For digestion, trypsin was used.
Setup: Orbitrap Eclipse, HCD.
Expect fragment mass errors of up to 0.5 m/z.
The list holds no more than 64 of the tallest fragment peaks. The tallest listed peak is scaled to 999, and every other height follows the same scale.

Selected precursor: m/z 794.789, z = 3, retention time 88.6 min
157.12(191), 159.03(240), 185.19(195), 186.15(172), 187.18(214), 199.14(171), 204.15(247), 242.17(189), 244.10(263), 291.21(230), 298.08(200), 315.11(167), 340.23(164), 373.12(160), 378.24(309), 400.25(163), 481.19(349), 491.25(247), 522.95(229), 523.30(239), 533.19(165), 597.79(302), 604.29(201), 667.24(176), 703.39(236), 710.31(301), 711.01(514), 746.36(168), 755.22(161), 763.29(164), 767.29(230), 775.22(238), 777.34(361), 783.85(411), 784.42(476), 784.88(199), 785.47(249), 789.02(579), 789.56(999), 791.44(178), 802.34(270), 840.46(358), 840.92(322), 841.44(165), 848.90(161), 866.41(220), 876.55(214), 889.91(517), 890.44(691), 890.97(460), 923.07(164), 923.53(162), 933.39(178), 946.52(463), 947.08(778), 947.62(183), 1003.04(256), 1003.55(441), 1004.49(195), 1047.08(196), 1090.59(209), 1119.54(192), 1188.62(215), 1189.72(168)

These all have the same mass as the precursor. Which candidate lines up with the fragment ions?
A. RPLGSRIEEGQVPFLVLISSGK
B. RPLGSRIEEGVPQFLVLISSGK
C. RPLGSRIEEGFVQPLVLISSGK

(B)

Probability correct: 99%
Annotated peaks: y2-NH3 187.18 | y2 204.15 | y3 291.21 | y4 378.24 | y5 491.25 | b14 3+ 523.30 | b11 2+ 597.79 | y6 604.29 | y7 703.39 | b13 2+ 710.31 | b21 3+ 746.36 | b14 2+ 784.42 | prec-H2O 3+ 789.02 | y15 2+ 802.34 | b15 2+ 840.46 | b16 2+ 890.44 | b17 2+ 946.52 | b18 2+ 1003.55 | b19 2+ 1047.08 | b20 2+ 1090.59 | y11 1188.62 | y11 isotope 1189.72